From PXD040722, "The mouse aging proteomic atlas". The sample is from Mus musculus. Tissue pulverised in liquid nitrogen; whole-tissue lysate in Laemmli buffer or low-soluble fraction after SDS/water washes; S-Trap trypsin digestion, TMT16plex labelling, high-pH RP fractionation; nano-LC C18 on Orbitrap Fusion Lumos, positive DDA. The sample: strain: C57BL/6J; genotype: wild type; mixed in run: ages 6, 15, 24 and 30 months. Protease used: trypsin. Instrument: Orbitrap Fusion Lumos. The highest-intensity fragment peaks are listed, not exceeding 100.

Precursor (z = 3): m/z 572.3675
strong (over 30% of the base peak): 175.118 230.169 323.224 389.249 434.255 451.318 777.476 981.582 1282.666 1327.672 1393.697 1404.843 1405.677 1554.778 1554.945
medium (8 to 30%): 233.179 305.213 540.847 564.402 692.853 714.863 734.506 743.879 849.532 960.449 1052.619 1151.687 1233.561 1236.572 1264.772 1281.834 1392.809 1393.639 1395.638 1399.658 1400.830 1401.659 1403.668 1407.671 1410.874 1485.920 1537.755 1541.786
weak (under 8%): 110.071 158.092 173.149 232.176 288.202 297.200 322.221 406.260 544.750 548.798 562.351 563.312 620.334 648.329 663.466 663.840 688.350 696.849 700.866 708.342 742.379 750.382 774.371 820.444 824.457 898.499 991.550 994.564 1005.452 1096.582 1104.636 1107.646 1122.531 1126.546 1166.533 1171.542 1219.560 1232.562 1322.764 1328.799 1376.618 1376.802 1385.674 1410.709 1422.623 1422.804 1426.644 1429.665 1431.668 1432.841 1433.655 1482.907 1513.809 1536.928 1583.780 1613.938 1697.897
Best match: [TMTpro]-EK[TMTpro]DAVLK[TMTpro]
Posterior probability: 0.85
Next best: [TMTpro]-EK[TMTpro]DAVIK[TMTpro] - 0.15
Leucine and isoleucine cannot be told apart here.
Modifications: a TMTpro tag on the N-terminus, a TMTpro tag on K2 and a TMTpro tag on K7
Elemental formula: C59[13C]21H138N12[15N]6O21
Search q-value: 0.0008
Neutral mass: 1714.081 Da
Residues whose order the peaks leave open: none
Identified fragments (best match): y1 451.318, y2 564.402, y3 663.466, y4 734.506, y5 849.532, y6 1281.834, b1 434.255, b3 981.582, b4 1052.619, b5 1151.687, b6 1264.772, a1 406.260, whole tag 305.213